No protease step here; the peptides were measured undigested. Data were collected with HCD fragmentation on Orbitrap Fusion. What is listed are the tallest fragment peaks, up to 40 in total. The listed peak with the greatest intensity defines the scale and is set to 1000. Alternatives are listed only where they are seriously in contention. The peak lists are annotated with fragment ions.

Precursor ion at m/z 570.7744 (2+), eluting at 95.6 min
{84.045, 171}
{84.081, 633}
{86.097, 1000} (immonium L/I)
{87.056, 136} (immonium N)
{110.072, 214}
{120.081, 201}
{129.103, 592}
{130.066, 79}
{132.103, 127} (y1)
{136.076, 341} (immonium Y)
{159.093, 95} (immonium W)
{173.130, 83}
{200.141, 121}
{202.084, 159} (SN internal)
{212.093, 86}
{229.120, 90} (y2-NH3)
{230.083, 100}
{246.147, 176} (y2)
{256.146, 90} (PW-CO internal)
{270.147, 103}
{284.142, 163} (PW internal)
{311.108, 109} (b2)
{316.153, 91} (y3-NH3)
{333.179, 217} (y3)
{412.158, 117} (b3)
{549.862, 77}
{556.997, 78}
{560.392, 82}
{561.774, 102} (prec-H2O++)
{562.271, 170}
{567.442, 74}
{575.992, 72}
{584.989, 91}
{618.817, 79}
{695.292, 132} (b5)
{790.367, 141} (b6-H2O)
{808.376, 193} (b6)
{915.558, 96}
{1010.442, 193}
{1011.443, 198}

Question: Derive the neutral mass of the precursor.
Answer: 1139.534 Da, from (m/z − 1.00728) × 2.

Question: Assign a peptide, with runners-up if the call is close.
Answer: YM[+15.9949]TPWLSNL - 0.99

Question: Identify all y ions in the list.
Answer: y1, y2 and y3.